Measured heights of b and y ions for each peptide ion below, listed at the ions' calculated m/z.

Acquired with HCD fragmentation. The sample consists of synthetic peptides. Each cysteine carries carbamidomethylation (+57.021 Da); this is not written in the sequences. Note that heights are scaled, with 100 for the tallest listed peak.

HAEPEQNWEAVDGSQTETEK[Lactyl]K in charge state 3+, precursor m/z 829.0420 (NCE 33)
mz = 147.11, y = 30, ann = y1
mz = 209.10, y = 16, ann = b2
mz = 338.15, y = 24, ann = b3
mz = 346.65, y = 7, ann = b6 2+
mz = 347.23, y = 39, ann = y2
mz = 403.68, y = 12, ann = b7 2+
mz = 404.21, y = 24, ann = y6 2+
mz = 476.27, y = 10, ann = y3
mz = 496.71, y = 25, ann = b8 2+
mz = 561.24, y = 21, ann = b9 2+
mz = 564.24, y = 23, ann = b5
mz = 577.32, y = 36, ann = y4
mz = 596.75, y = 15, ann = b10 2+
mz = 692.30, y = 38, ann = b6
mz = 706.36, y = 10, ann = y5
mz = 806.34, y = 100, ann = b7
mz = 807.41, y = 32, ann = y6
mz = 935.47, y = 11, ann = y7
mz = 992.42, y = 40, ann = b8
mz = 1022.50, y = 9, ann = y8
mz = 1079.52, y = 57, ann = y9
mz = 1121.46, y = 28, ann = b9
mz = 1192.50, y = 54, ann = b10
mz = 1194.55, y = 77, ann = y10
mz = 1291.57, y = 15, ann = b11
mz = 1293.62, y = 20, ann = y11
mz = 1364.65, y = 32, ann = y12
mz = 1406.60, y = 7, ann = b12
mz = 1493.70, y = 12, ann = y13

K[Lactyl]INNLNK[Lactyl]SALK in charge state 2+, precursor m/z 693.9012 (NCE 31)
mz = 147.11, y = 45, ann = y1
mz = 260.20, y = 30, ann = y2
mz = 314.21, y = 21, ann = b2
mz = 331.23, y = 9, ann = y3
mz = 385.21, y = 1, ann = b6 2+
mz = 418.27, y = 23, ann = y4
mz = 428.25, y = 4, ann = b3
mz = 542.29, y = 7, ann = b4
mz = 618.38, y = 1, ann = y5
mz = 655.38, y = 5, ann = b5
mz = 732.43, y = 25, ann = y6
mz = 845.51, y = 15, ann = y7
mz = 959.55, y = 14, ann = y8
mz = 1056.57, y = 13, ann = b8
mz = 1073.59, y = 100, ann = y9
mz = 1127.61, y = 4, ann = b9
mz = 1186.68, y = 7, ann = y10

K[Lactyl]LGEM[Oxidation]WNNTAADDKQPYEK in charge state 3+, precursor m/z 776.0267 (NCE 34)
mz = 147.11, y = 19, ann = y1
mz = 276.16, y = 17, ann = y2
mz = 314.21, y = 25, ann = b2
mz = 371.23, y = 19, ann = b3
mz = 396.72, y = 5, ann = y6 2+
mz = 439.22, y = 8, ann = y3
mz = 500.27, y = 7, ann = b4
mz = 536.27, y = 100, ann = y4
mz = 547.26, y = 5, ann = y9 2+
mz = 581.76, y = 5, ann = b9 2+
mz = 647.31, y = 33, ann = b5
mz = 664.33, y = 7, ann = y5
mz = 792.43, y = 19, ann = y6
mz = 907.45, y = 16, ann = y7
mz = 947.43, y = 8, ann = b7
mz = 1006.94, y = 9, ann = y17 2+
mz = 1022.48, y = 24, ann = y8
mz = 1093.52, y = 25, ann = y9
mz = 1164.55, y = 34, ann = y10
mz = 1265.60, y = 15, ann = y11
mz = 1379.64, y = 10, ann = y12
mz = 1493.69, y = 6, ann = y13

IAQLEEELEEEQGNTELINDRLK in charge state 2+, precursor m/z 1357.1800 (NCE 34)
mz = 185.13, y = 28, ann = b2
mz = 260.20, y = 13, ann = y2
mz = 313.19, y = 100, ann = b3
mz = 416.30, y = 70, ann = y3
mz = 555.31, y = 21, ann = b5
mz = 645.37, y = 35, ann = y5
mz = 758.45, y = 18, ann = y6
mz = 813.40, y = 25, ann = b7
mz = 1272.69, y = 36, ann = y11
mz = 1400.75, y = 15, ann = y12

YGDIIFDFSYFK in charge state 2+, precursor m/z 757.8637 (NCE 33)
mz = 147.11, y = 13, ann = y1
mz = 221.09, y = 16, ann = b2
mz = 294.18, y = 20, ann = y2
mz = 336.12, y = 100, ann = b3
mz = 449.20, y = 14, ann = b4
mz = 457.24, y = 13, ann = y3
mz = 544.28, y = 19, ann = y4
mz = 691.34, y = 18, ann = y5
mz = 806.37, y = 17, ann = y6
mz = 953.44, y = 43, ann = y7
mz = 1066.52, y = 32, ann = y8
mz = 1179.61, y = 6, ann = y9
mz = 1294.64, y = 4, ann = y10
mz = 1351.66, y = 5, ann = y11

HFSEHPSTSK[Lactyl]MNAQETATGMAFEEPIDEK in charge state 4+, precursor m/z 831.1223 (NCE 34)
mz = 147.11, y = 10, ann = y1
mz = 276.16, y = 17, ann = y2
mz = 285.13, y = 18, ann = b2
mz = 301.16, y = 2, ann = y5 2+
mz = 319.64, y = 3, ann = b5 2+
mz = 368.16, y = 1, ann = b6 2+
mz = 391.18, y = 29, ann = y3
mz = 404.19, y = 4, ann = b10 3+
mz = 411.68, y = 4, ann = b7 2+
mz = 462.20, y = 2, ann = b8 2+
mz = 485.88, y = 6, ann = b12 3+
mz = 501.21, y = 9, ann = b4
mz = 503.74, y = 2, ann = y8 2+
mz = 504.27, y = 3, ann = y4
mz = 505.72, y = 3, ann = b9 2+
mz = 509.56, y = 34, ann = b13 3+
mz = 552.25, y = 6, ann = b14 3+
mz = 595.26, y = 15, ann = b15 3+
mz = 601.32, y = 100, ann = y5
mz = 605.78, y = 37, ann = b10 2+
mz = 628.94, y = 8, ann = b16 3+
mz = 633.29, y = 2, ann = y11 2+
mz = 638.27, y = 37, ann = b5
mz = 671.30, y = 30, ann = b11 2+
mz = 686.31, y = 4, ann = b18 3+
mz = 728.32, y = 55, ann = b12 2+
mz = 730.36, y = 29, ann = y6
mz = 735.32, y = 3, ann = b6
mz = 763.84, y = 54, ann = b13 2+
mz = 800.36, y = 4, ann = y21 3+
mz = 822.35, y = 5, ann = b7
mz = 827.87, y = 33, ann = b14 2+
mz = 859.40, y = 31, ann = y7
mz = 892.39, y = 32, ann = b15 2+
mz = 898.41, y = 4, ann = y16 2+
mz = 923.40, y = 3, ann = b8
mz = 942.91, y = 14, ann = b16 2+
mz = 978.43, y = 6, ann = b17 2+
mz = 1006.47, y = 61, ann = y8
mz = 1010.43, y = 4, ann = b9
mz = 1028.96, y = 5, ann = b18 2+
mz = 1057.47, y = 20, ann = b19 2+
mz = 1077.51, y = 43, ann = y9
mz = 1122.99, y = 4, ann = b20 2+
mz = 1158.50, y = 7, ann = b21 2+
mz = 1208.55, y = 15, ann = y10
mz = 1210.55, y = 12, ann = b10
mz = 1265.57, y = 30, ann = y11
mz = 1341.59, y = 9, ann = b11
mz = 1342.61, y = 6, ann = y24 2+
mz = 1366.62, y = 20, ann = y12
mz = 1437.66, y = 5, ann = y13
mz = 1455.63, y = 6, ann = b12
mz = 1526.67, y = 7, ann = b13
mz = 1538.70, y = 2, ann = y14
mz = 1654.73, y = 3, ann = b14
mz = 1667.75, y = 2, ann = y15

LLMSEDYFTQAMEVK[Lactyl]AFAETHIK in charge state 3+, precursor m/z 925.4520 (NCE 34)
mz = 147.11, y = 24, ann = y1
mz = 227.18, y = 100, ann = b2
mz = 260.20, y = 12, ann = y2
mz = 358.22, y = 7, ann = b3
mz = 397.26, y = 23, ann = y3
mz = 445.25, y = 8, ann = b4
mz = 498.30, y = 37, ann = y4
mz = 608.34, y = 10, ann = y10 2+
mz = 627.35, y = 20, ann = y5
mz = 689.32, y = 8, ann = b6
mz = 698.38, y = 41, ann = y6
mz = 845.45, y = 51, ann = y7
mz = 916.49, y = 71, ann = y8
mz = 1043.52, y = 10, ann = y17 2+
mz = 1116.60, y = 68, ann = y9
mz = 1215.67, y = 32, ann = y10
mz = 1299.59, y = 22, ann = b11
mz = 1344.72, y = 30, ann = y11
mz = 1475.76, y = 31, ann = y12
mz = 1546.79, y = 18, ann = y13
mz = 1674.85, y = 14, ann = y14
mz = 1775.90, y = 10, ann = y15

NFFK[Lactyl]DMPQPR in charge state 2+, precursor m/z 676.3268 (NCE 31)
mz = 175.12, y = 79, ann = y1
mz = 262.12, y = 57, ann = b2
mz = 272.17, y = 33, ann = y2
mz = 400.23, y = 10, ann = y3
mz = 409.19, y = 40, ann = b3
mz = 428.19, y = 1, ann = b6 2+
mz = 472.24, y = 15, ann = y7 2+
mz = 497.28, y = 60, ann = y4
mz = 545.77, y = 12, ann = y8 2+
mz = 609.30, y = 6, ann = b4
mz = 619.31, y = 2, ann = y9 2+
mz = 628.32, y = 68, ann = y5
mz = 724.33, y = 9, ann = b5
mz = 743.35, y = 100, ann = y6
mz = 855.37, y = 2, ann = b6
mz = 943.47, y = 76, ann = y7
mz = 952.42, y = 4, ann = b7
mz = 1090.54, y = 68, ann = y8

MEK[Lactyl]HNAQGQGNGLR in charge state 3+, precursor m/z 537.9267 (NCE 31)
mz = 175.12, y = 63, ann = y1
mz = 261.09, y = 4, ann = b2
mz = 288.20, y = 1, ann = y2
mz = 345.22, y = 6, ann = y3
mz = 356.66, y = 27, ann = b5 2+
mz = 392.18, y = 28, ann = b6 2+
mz = 456.21, y = 3, ann = b7 2+
mz = 459.27, y = 13, ann = y4
mz = 461.21, y = 3, ann = b3
mz = 484.72, y = 10, ann = b8 2+
mz = 516.29, y = 100, ann = y5
mz = 576.29, y = 12, ann = y11 2+
mz = 598.27, y = 6, ann = b4
mz = 644.35, y = 26, ann = y6
mz = 676.34, y = 1, ann = y12 2+
mz = 701.37, y = 87, ann = y7
mz = 712.31, y = 26, ann = b5
mz = 740.87, y = 14, ann = y13 2+
mz = 783.35, y = 35, ann = b6
mz = 829.43, y = 14, ann = y8
mz = 900.46, y = 3, ann = y9
mz = 968.43, y = 4, ann = b8
mz = 1014.51, y = 6, ann = y10

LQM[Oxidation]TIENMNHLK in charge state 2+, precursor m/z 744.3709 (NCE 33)
mz = 147.11, y = 21, ann = y1
mz = 242.15, y = 88, ann = b2
mz = 260.20, y = 29, ann = y2
mz = 389.19, y = 18, ann = b3
mz = 397.26, y = 27, ann = y3
mz = 490.23, y = 12, ann = b4
mz = 511.30, y = 14, ann = y4
mz = 642.34, y = 12, ann = y5
mz = 756.38, y = 38, ann = y6
mz = 885.42, y = 100, ann = y7
mz = 998.51, y = 60, ann = y8
mz = 1099.56, y = 85, ann = y9
mz = 1246.59, y = 46, ann = y10

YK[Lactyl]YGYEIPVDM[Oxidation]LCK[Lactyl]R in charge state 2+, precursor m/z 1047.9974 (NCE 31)
mz = 175.12, y = 38, ann = y1
mz = 364.19, y = 100, ann = b2
mz = 495.23, y = 8, ann = b7 2+
mz = 527.25, y = 25, ann = b3
mz = 584.27, y = 10, ann = b4
mz = 648.35, y = 14, ann = y4
mz = 674.83, y = 6, ann = y10 2+
mz = 747.33, y = 16, ann = b5
mz = 860.88, y = 2, ann = b13 2+
mz = 876.38, y = 11, ann = b6
mz = 910.41, y = 2, ann = y6
mz = 960.94, y = 2, ann = b14 2+
mz = 989.46, y = 34, ann = b7
mz = 1219.62, y = 3, ann = y9
mz = 1447.65, y = 1, ann = b11
mz = 1568.74, y = 8, ann = y12

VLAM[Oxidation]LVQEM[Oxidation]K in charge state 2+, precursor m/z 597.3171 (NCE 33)
mz = 147.11, y = 54, ann = y1
mz = 213.16, y = 100, ann = b2
mz = 284.20, y = 30, ann = b3
mz = 294.15, y = 40, ann = y2
mz = 423.19, y = 25, ann = y3
mz = 431.23, y = 30, ann = b4
mz = 455.72, y = 11, ann = y7 2+
mz = 491.24, y = 9, ann = y8 2+
mz = 544.32, y = 13, ann = b5
mz = 551.25, y = 50, ann = y4
mz = 650.32, y = 71, ann = y5
mz = 763.40, y = 65, ann = y6
mz = 910.44, y = 33, ann = y7
mz = 981.47, y = 67, ann = y8

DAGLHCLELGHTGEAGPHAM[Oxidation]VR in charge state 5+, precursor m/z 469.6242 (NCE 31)
mz = 175.12, y = 15, ann = y1
mz = 187.07, y = 100, ann = b2
mz = 244.09, y = 5, ann = b3
mz = 246.63, y = 2, ann = y4 2+
mz = 247.62, y = 6, ann = b5 2+
mz = 357.18, y = 17, ann = b4
mz = 363.69, y = 14, ann = y6 2+
mz = 384.18, y = 3, ann = b7 2+
mz = 392.20, y = 9, ann = y7 2+
mz = 426.87, y = 18, ann = y12 3+
mz = 427.72, y = 46, ann = y8 2+
mz = 445.88, y = 13, ann = y13 3+
mz = 483.57, y = 20, ann = y14 3+
mz = 492.26, y = 19, ann = y4
mz = 520.75, y = 47, ann = y10 2+
mz = 521.24, y = 3, ann = b15 3+
mz = 526.59, y = 13, ann = y15 3+
mz = 533.75, y = 6, ann = b10 2+
mz = 540.25, y = 35, ann = b16 3+
mz = 564.28, y = 8, ann = y16 3+
mz = 571.27, y = 59, ann = y11 2+
mz = 629.32, y = 29, ann = y5
mz = 639.80, y = 16, ann = y12 2+
mz = 652.81, y = 1, ann = b12 2+
mz = 663.31, y = 7, ann = y18 3+
mz = 668.31, y = 24, ann = y13 2+
mz = 681.32, y = 18, ann = b13 2+
mz = 724.86, y = 7, ann = y14 2+
mz = 745.84, y = 5, ann = b14 2+
mz = 767.35, y = 21, ann = b7
mz = 783.39, y = 1, ann = y7
mz = 789.38, y = 10, ann = y15 2+
mz = 854.43, y = 2, ann = y8
mz = 983.47, y = 3, ann = y9
mz = 1009.48, y = 2, ann = b9
mz = 1040.49, y = 2, ann = y10